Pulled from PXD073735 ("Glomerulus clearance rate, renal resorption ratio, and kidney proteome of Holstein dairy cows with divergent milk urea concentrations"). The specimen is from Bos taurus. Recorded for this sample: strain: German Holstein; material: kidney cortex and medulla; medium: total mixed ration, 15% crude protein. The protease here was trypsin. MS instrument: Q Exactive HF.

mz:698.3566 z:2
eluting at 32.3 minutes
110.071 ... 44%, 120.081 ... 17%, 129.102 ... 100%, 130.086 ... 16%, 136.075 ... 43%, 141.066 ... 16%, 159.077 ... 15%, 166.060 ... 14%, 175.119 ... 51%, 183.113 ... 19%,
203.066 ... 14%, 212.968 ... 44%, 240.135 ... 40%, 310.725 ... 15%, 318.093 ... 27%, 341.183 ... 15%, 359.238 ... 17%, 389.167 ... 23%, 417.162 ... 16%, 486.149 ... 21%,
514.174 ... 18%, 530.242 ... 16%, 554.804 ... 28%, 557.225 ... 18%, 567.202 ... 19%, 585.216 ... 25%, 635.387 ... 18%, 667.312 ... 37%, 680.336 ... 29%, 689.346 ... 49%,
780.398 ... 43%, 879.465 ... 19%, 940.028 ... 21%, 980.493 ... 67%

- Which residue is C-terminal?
  R (arginine).

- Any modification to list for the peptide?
  No modifications to list.

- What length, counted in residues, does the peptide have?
  Its length is 12 residues.

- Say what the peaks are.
  y1+ +R 175.119
y3+ +LA 359.238
y5+ +YL 635.387
y7+ +DE 879.465
y8+ +T 980.493
y9++ +K 554.804
b2+ +GT 159.077
b2-H2O+ 141.066
precursor-H2O++ 689.346
immonium Y 136.075

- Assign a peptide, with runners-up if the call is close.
  - GTEKTDEYLLAR (99%)

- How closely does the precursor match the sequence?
  By calculation the m/z is 698.3594, which means an error of -3.9 ppm.

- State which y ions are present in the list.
  y1, y3, y5, y7, y8 and y9.